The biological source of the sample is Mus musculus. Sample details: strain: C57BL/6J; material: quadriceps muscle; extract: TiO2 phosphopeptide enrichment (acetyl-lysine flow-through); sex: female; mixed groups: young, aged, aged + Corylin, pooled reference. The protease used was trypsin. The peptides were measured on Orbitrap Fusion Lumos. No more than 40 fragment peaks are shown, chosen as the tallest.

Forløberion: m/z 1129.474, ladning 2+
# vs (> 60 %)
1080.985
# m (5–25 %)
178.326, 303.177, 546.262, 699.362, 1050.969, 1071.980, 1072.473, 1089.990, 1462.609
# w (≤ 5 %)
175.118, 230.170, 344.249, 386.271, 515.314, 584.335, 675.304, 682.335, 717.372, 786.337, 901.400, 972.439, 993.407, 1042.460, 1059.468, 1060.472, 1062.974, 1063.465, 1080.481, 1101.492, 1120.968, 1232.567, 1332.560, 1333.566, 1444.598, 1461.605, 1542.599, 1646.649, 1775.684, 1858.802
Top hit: [+229.1629]-RES[+79.9663]DESGESAPEEGGEGAR (99%)
Mods: a TMT 6/10/11-plex tag on the N-terminus and phosphorylation on S3
Elemental formula: C82[13C]4H138N26[15N]O42P
Species: Mus musculus
Precursor neutral mass: 2256.933 Da
Residues whose order the peaks leave open: S3-D4, S6-E8, P11-E12, G14-E16, G17-A18
Peak annotations: 175.118 y1, 230.170 cleaved tag, 303.177 y3, 386.271 b1, 515.314 b2, 546.262 y6, 584.335 b3-H3PO4, 675.304 y7, 699.362 b4-H3PO4, 786.337 y8-H2O, 901.400 y9, 972.439 y10, 1059.468 y11, 1080.481 p-H3PO4++, 1101.492 b8-H3PO4, 1120.968 p-NH3++, 1332.560 y14, 1461.605 y15